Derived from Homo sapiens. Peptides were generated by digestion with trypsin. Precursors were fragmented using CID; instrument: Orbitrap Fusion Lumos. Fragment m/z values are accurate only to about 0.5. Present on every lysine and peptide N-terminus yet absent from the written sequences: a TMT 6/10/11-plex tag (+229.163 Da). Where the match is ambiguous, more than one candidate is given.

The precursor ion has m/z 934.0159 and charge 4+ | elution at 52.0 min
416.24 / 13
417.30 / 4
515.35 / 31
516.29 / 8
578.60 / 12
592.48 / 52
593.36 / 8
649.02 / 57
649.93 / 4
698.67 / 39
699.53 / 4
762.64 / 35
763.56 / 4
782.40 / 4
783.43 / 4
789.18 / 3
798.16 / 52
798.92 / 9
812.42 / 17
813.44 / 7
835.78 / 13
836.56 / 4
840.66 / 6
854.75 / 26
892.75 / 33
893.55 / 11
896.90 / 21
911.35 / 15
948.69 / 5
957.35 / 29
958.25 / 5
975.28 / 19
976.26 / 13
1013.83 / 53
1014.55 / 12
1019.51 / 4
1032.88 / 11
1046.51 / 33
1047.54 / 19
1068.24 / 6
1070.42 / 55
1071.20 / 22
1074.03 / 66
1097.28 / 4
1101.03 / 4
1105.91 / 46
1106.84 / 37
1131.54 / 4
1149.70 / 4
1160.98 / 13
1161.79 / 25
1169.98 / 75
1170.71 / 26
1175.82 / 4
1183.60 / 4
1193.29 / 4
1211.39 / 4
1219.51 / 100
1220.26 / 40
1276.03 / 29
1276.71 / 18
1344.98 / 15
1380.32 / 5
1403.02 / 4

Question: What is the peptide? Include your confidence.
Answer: LGDPAEYAHLVQAIIENPFLNGEVIRLDGAIR
Certainty: 99%
Runners-up: n/a

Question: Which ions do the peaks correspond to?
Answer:
y4	416.24
y15^2	835.78
y16^2	892.75
y18^2	1013.83
y19^2	1070.42
y20^2	1105.91
y21^2	1169.98
y22^2	1219.51
y23^2	1276.03
y24^3	896.90
b3	515.35
b6	812.42
b8	1046.51
b9	1183.60
b9^2	592.48
b10^2	649.02
b11^2	698.67
b12^2	762.64
b13^2	798.16
b14^2	854.75
b15^2	911.35
b17^2	1032.88
b20^2	1211.39
y7-H2O	782.40
y7-NH3	783.43
y17^2 or b7-H2O	957.35
b7 or b16^2	975.28
y4 M+1	417.30
b3 M+1	516.29
b6 M+1	813.44
b8 M+1	1047.54

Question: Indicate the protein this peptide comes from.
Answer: 3-hydroxyacyl-CoA dehydrogenase type-2 (HSD17B10, Q99714), residues 227 to 258.

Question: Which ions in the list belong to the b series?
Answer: b3, b6, b8, b9, b10, b11, b12, b13, b14, b15, b17 and b20.

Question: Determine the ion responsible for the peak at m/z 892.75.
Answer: m/z 892.75 is labelled y16^2, which refers to the last 16 residues (NPFLNGEVIRLDGAIR), charge 2+.

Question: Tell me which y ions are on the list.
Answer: y4, y15, y16, y18, y19, y20, y21, y22, y23 and y24.